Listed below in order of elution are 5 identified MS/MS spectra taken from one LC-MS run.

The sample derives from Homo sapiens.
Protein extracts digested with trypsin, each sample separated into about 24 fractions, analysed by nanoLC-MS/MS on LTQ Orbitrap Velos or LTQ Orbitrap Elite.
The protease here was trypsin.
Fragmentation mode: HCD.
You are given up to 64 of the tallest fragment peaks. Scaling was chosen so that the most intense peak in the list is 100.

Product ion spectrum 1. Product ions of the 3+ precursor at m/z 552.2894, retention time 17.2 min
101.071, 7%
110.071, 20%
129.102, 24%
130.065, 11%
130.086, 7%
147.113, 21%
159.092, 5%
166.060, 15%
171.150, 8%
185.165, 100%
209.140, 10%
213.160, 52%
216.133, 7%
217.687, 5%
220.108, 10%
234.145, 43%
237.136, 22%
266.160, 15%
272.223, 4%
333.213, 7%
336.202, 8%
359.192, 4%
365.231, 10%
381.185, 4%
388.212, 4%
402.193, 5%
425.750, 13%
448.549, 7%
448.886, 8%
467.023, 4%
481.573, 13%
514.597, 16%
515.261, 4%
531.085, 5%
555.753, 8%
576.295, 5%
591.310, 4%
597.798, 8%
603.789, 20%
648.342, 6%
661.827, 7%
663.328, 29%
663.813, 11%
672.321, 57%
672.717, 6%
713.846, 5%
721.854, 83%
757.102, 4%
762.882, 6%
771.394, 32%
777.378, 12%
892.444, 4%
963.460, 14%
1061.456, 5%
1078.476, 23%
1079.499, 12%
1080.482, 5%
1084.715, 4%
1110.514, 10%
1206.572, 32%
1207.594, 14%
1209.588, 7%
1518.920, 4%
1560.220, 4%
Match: IVVHKDWNSDQVSK
P(correct): 99%
Theoretical neutral mass: 1653.8475 Da
Bonds covered: 13 of 13
What each peak is: 185.17 -> a2; 721.85 -> y12 2+; 672.32 -> y11 2+; 213.16 -> b2; 234.15 -> y2; 771.39 -> y13 2+; 1206.57 -> y10; 663.33 -> y6; 129.10 -> y1-H2O; 1078.48 -> y9; 237.14 -> int(VH); 147.11 -> y1; 110.07 -> immonium H; 603.79 -> y10 2+; 514.60 -> y13 3+; 266.16 -> int(HK); 963.46 -> y8; 481.57 -> y12 3+; 777.38 -> y7; 663.81 -> y11-NH3 2+; 365.23 -> int(VHK); 209.14 -> int(VH-CO); 448.89 -> y11 3+ isotope; 336.20 -> int(VVH); 597.80 -> b10 2+; 216.13 -> y2-H2O; 130.09 -> y1-NH3; 661.83 -> b11 2+; 448.55 -> y11 3+; 333.21 -> y3; 101.07 -> immonium Q; 762.88 -> y13-NH3 2+; 1061.46 -> y9-NH3; 159.09 -> immonium W; 576.30 -> y5; 381.19 -> int(HKD)

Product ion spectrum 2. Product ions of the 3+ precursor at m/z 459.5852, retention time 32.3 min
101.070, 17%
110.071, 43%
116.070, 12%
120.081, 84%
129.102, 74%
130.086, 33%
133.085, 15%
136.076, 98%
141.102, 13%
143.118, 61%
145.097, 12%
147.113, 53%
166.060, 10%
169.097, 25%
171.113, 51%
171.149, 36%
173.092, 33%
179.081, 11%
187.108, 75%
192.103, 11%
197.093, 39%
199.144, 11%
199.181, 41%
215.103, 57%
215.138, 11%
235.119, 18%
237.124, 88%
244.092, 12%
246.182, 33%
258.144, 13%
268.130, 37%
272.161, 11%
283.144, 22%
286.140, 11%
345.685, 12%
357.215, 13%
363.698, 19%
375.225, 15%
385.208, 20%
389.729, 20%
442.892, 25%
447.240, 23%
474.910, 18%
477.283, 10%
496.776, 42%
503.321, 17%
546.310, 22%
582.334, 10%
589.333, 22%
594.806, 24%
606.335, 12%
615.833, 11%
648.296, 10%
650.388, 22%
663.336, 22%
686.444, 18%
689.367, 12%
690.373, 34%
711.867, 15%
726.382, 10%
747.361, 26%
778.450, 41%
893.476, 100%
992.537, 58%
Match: (ac)-ATAVVDGAFKEVK
P(correct): 99%
Theoretical neutral mass: 1375.7347 Da
Bonds covered: 10 of 12
What each peak is: 893.48 -> y8; 120.08 -> immonium F; 187.11 -> a2; 129.10 -> y1-H2O; 143.12 -> int(AV-CO); 992.54 -> y9; 215.10 -> b2; 147.11 -> y1; 171.11 -> int(AV); 496.78 -> y9 2+; 778.45 -> y7; 197.09 -> b2-H2O; 268.13 -> b3-H2O; 171.15 -> int(VV-CO); 130.09 -> y1-NH3; 246.18 -> y2; 173.09 -> int(TA); 447.24 -> y8 2+; 546.31 -> y10 2+; 650.39 -> y5; 389.73 -> y7 2+; 385.21 -> b4; 503.32 -> y4; 375.23 -> y3; 357.22 -> y3-H2O; 258.14 -> a3; 244.09 -> int(DGA); 145.10 -> int(TA-CO); 199.14 -> int(VV); 286.14 -> b3; 272.16 -> int(TAV)

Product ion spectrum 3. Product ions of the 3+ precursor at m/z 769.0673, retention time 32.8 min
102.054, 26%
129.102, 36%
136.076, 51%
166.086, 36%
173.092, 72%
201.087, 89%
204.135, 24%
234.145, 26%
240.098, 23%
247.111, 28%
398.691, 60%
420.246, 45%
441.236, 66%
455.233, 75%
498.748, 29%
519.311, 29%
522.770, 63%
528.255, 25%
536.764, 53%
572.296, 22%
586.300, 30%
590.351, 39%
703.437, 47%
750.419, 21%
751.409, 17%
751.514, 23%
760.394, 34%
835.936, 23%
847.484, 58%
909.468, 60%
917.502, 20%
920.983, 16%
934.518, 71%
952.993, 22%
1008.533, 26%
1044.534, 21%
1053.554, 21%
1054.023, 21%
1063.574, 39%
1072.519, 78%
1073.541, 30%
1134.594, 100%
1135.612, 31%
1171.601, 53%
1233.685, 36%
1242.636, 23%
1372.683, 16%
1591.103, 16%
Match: VM(ox)LGQHNLYVAESGSLAVSVSK
P(correct): 99%
Theoretical neutral mass: 2304.1784 Da
Bonds covered: 13 of 21
What each peak is: 1134.59 -> y12; 201.09 -> int(AE); 1072.52 -> b9; 455.23 -> b8 2+; 173.09 -> int(AE-CO); 934.52 -> y10; 909.47 -> b8; 398.69 -> b7 2+; 847.48 -> y9; 1171.60 -> b10; 536.76 -> b9 2+; 136.08 -> immonium Y; 703.44 -> y7; 420.25 -> y4; 590.35 -> y6; 1063.57 -> y11; 1233.69 -> y13; 129.10 -> y1-H2O; 586.30 -> b10 2+; 519.31 -> y5; 247.11 -> b2; 102.05 -> immonium E; 234.15 -> y2; 1008.53 -> b9-CH4SO; 528.26 -> b5-NH3; 1242.64 -> b11; 1044.53 -> a9; 917.50 -> y10-NH3

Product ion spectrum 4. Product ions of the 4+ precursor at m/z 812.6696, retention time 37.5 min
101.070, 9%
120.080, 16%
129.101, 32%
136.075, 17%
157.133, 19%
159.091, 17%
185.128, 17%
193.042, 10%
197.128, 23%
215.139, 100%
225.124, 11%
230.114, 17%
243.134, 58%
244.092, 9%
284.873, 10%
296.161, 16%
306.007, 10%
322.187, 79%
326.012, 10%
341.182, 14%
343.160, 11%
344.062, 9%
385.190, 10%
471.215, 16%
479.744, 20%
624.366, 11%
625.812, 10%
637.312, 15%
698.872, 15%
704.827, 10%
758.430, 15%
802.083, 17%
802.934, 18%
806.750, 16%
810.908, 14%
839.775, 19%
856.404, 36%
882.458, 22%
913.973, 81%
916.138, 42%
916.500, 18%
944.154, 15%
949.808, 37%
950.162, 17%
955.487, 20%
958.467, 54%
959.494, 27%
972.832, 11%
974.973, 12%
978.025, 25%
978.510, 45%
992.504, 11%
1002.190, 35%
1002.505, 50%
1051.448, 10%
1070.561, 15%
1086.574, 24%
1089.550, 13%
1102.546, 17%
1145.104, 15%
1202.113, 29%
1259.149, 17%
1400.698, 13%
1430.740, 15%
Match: ELASTTQIDFWKPDSVTQIKPHSTVDFR with an M+1 precursor
P(correct): 90%
Theoretical neutral mass: 3245.6357 Da
Bonds covered: 8 of 27
What each peak is: 215.14 -> a2; 913.97 -> y16 2+; 322.19 -> y2; 243.13 -> b2; 958.47 -> y8; 978.51 -> y25 3+; 1002.19 -> y26 3+; 1202.11 -> y20 2+; 978.03 -> y17 2+; 1086.57 -> y9; 479.74 -> y8 2+; 157.13 -> int(LA-CO); 185.13 -> int(LA); 159.09 -> immonium W; 230.11 -> int(TQ); 120.08 -> immonium F; 296.16 -> b3-H2O; 1145.10 -> b20 2+; 341.18 -> int(KPD); 225.12 -> b2-H2O; 101.07 -> immonium Q

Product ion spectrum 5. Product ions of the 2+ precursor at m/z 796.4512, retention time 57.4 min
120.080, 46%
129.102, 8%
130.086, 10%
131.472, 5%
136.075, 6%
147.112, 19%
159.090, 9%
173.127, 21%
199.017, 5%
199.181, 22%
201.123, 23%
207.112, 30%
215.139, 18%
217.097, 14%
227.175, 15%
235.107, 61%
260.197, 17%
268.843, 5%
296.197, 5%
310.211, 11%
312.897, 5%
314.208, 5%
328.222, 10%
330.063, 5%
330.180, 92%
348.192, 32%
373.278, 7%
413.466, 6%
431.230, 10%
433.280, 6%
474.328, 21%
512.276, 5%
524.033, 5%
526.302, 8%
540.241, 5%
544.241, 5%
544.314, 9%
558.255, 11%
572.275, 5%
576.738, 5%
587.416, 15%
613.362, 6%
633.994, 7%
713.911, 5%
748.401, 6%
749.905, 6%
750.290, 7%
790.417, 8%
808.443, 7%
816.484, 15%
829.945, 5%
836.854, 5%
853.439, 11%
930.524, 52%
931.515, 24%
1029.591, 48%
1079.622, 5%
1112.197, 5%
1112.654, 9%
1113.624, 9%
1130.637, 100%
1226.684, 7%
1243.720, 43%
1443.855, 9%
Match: FSILTVNNDITLLK with an M+1 precursor
P(correct): 90%
Theoretical neutral mass: 1589.9029 Da
Bonds covered: 12 of 13
What each peak is: 1130.64 -> y10; 330.18 -> b3-H2O; 235.11 -> b2; 930.52 -> y8; 1029.59 -> y9; 120.08 -> immonium F; 1243.72 -> y11; 348.19 -> b3; 207.11 -> a2; 201.12 -> int(SI); 199.18 -> int(IL-CO); 173.13 -> int(SI-CO); 474.33 -> y4; 147.11 -> y1; 215.14 -> int(LT); 260.20 -> y2; 227.18 -> int(IL); 587.42 -> y5; 816.48 -> y7; 217.10 -> b2-H2O; 310.21 -> int(ILT-H2O); 130.09 -> y1-NH3; 328.22 -> int(ILT); 544.31 -> b5-H2O; 1113.62 -> y10-NH3; 1443.86 -> y13; 129.10 -> y1-H2O; 373.28 -> y3; 1226.68 -> y11-NH3; 613.36 -> y11-H2O 2+; 713.91 -> y13-NH3 2+; 296.20 -> int(SIL-H2O); 314.21 -> int(SIL)